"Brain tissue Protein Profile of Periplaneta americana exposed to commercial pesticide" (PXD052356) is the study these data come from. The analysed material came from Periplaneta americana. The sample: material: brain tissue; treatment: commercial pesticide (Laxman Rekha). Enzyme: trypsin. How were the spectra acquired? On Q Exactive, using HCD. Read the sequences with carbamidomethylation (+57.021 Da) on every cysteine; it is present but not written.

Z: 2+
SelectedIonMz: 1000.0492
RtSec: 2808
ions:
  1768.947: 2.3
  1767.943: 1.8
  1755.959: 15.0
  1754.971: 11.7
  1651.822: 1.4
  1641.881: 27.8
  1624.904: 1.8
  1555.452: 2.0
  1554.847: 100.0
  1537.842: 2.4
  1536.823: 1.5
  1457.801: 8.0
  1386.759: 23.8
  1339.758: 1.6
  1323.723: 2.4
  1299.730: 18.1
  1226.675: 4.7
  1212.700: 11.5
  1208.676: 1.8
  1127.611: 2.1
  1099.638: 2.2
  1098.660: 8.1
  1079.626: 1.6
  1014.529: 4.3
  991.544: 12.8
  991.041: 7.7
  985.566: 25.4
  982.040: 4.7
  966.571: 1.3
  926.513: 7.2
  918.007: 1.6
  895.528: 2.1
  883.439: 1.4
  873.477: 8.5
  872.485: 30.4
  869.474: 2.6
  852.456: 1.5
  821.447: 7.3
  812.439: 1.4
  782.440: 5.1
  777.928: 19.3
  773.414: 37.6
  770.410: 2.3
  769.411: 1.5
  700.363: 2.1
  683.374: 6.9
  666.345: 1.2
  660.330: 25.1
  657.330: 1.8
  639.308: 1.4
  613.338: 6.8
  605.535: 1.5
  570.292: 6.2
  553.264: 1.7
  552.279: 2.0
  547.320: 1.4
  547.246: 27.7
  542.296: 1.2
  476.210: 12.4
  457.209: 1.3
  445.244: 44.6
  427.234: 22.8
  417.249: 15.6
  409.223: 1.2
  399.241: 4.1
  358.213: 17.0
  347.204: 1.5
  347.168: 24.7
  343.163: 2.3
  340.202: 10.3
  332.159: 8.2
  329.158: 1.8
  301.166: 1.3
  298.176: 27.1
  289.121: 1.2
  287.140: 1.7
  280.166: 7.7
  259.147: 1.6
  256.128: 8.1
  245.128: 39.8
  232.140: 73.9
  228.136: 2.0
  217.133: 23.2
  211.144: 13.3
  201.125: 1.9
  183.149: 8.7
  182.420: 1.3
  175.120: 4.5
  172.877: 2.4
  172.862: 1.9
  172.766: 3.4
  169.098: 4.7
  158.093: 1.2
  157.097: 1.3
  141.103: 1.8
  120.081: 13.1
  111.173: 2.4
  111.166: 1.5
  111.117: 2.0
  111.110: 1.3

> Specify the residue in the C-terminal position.
Arginine, symbol R.

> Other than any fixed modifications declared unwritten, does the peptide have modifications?
Yes. What should be reported: deamidation on N17.

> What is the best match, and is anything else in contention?
FPLSPASSNLLVLLAEN(deam)GR 0.99

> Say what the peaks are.
* 120.08 = Imm-F
* 141.10 = internal PA-CO
* 158.09 = y1-NH3
* 169.10 = internal PA
* 175.12 = y1
* 183.15 = internal PL-CO
* 201.13 = internal LS
* 211.14 = internal PL
* 217.13 = a2
* 228.14 = internal NL
* 232.14 = y2
* 245.13 = b2
* 256.13 = internal SPA
* 280.17 = internal PLS-H2O
* 298.18 = internal PLS
* 329.16 = y3-H2O
* 340.20 = b3-H2O
* 343.16 = internal SPAS
* 347.17 = y3
* 358.21 = b3
* 417.25 = a4
* 427.23 = b4-H2O
* 445.24 = b4
* 476.21 = y4
* 542.30 = b5
* 547.25 = y5
* 570.29 = internal PASSNL
* 613.34 = b6
* 660.33 = y6
* 700.36 = b7
* 769.41 = y15-NH3^2+
* 773.41 = y7
* 777.93 = y15^2+
* 812.44 = y16-H2O^2+
* 821.45 = y16^2+
* 869.47 = y17-NH3^2+
* 872.49 = y8
* 883.44 = b9-H2O
* 918.01 = y18-NH3^2+
* 926.51 = y18^2+
* 985.57 = y9
* 991.04 = parent-H2O^2+
* 991.54 = parent-NH3^2+
* 1014.53 = b10
* 1098.66 = y10
* 1127.61 = b11
* 1208.68 = b12-H2O
* 1212.70 = y11
* 1226.68 = b12
* 1299.73 = y12
* 1339.76 = b13
* 1386.76 = y13
* 1457.80 = y14
* 1536.82 = y15-H2O
* 1537.84 = y15-NH3
* 1554.85 = y15
* 1641.88 = y16
* 1754.97 = y17
* 1767.94 = b17
* 1768.95 = b17 isotope

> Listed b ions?
b2, b3, b4, b5, b6, b7, b10, b11, b12, b13 and b17.

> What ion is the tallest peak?
The ion y15 gives the peak at m/z 1554.847; it corresponds to the last 15 residues (PASSNLLVLLAENGR), charge 1+.